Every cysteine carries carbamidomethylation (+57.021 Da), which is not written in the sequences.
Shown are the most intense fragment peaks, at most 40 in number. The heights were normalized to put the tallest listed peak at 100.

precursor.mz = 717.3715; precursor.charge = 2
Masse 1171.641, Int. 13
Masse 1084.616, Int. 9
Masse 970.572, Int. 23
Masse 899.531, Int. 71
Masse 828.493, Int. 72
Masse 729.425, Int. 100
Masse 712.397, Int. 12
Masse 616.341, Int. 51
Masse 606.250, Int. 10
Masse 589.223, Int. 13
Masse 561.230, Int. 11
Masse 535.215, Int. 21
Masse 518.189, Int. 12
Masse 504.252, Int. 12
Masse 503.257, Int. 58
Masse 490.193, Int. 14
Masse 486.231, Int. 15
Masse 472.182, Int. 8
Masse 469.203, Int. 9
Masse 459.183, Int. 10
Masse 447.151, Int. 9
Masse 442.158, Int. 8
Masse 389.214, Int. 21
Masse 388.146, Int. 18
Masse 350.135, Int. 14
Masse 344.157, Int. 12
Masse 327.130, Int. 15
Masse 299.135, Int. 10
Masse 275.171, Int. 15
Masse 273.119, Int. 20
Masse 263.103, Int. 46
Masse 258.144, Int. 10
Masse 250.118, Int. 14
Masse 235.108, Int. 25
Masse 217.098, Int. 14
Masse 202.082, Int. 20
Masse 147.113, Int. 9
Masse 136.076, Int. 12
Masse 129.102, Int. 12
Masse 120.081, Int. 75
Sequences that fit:
#1 FDSNAAVLINNQK 0.99
Modified residues: none | Formula: C62H100N18O21 | Monoisotopic mass: 1432.7310 Da | Neutral mass: 1432.728 Da | Residues whose order the peaks leave open: F1-D2
Peaks accounted for:
| m/z | ion |
|---|---|
| 147.113 | y1+ |
| 275.171 | y2+ |
| 389.214 | y3+ |
| 503.257 | y4+ |
| 616.341 | y5+ |
| 729.425 | y6+ |
| 828.493 | y7+ |
| 899.531 | y8+ |
| 970.572 | y9+ |
| 1084.616 | y10+ |
| 1171.641 | y11+ |
| 263.103 | b2+ |
| 350.135 | b3+ |
| 535.215 | b5+ |
| 606.250 | b6+ |
| 129.102 | y1-H2O+ |
| 258.144 | y2-NH3+ |
| 486.231 | y4-NH3+ |
| 712.397 | y6-NH3+ |
| 447.151 | b4-NH3+ |
| 518.189 | b5-NH3+ |
| 589.223 | b6-NH3+ |
| 235.108 | a2+ |
| 202.082 | int SN |
| 273.119 | int SNA |
| 344.157 | int SNAA |
| 388.146 | int DSNA |
| 120.081 | immonium F |

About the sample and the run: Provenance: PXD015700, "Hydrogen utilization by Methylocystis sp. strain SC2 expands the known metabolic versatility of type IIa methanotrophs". In terms of species, the sample is from Methylocystis hydrogenophila. Protease for the digest: trypsin. What were the spectra measured on? Q Exactive.